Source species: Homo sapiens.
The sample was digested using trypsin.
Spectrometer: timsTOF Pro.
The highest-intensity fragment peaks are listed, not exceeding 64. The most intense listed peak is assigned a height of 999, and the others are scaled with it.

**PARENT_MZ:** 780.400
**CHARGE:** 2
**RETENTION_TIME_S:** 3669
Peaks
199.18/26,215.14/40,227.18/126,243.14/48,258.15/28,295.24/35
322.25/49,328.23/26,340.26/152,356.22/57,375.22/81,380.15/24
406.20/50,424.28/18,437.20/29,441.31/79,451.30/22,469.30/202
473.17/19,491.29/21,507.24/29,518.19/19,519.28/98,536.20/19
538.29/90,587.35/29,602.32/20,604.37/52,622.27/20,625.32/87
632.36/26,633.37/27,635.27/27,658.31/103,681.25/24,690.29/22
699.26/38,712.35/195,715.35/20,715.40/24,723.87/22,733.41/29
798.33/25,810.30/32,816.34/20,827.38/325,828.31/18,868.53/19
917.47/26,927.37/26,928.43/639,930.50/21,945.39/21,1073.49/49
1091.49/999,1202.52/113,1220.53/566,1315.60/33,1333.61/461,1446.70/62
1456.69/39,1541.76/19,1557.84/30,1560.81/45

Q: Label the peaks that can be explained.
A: [(375.22, "y3"), (538.29, "y4"), (625.32, "y5"), (712.35, "y6"), (827.38, "y7"), (928.43, "y8"), (1091.49, "y9"), (1220.53, "y10"), (1333.61, "y11"), (1446.70, "y12"), (723.87, "y12++"), (227.18, "b2"), (340.26, "b3"), (469.30, "b4"), (632.36, "b5"), (733.41, "b6"), (258.15, "y2-H2O"), (1073.49, "y9-H2O"), (1202.52, "y10-H2O"), (1315.60, "y11-H2O"), (658.31, "y11-H2O++"), (715.35, "y12-NH3++"), (322.25, "b3-H2O"), (451.30, "b4-H2O"), (715.40, "b6-H2O"), (917.47, "b8-H2O"), (199.18, "a2"), (604.37, "a5"), (356.22, "int LLE"), (380.15, "int YTD"), (406.20, "int LEY"), (437.20, "int SSYV"), (507.24, "int LEYT"), (519.28, "int LLEY")]

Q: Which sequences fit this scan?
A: LLLEYTDSSYVEK
Reliability: 99%

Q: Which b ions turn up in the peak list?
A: b2, b3, b4, b5 and b6.

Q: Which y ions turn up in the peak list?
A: y3, y4, y5, y6, y7, y8, y9, y10, y11 and y12.

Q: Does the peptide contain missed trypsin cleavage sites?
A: No, none.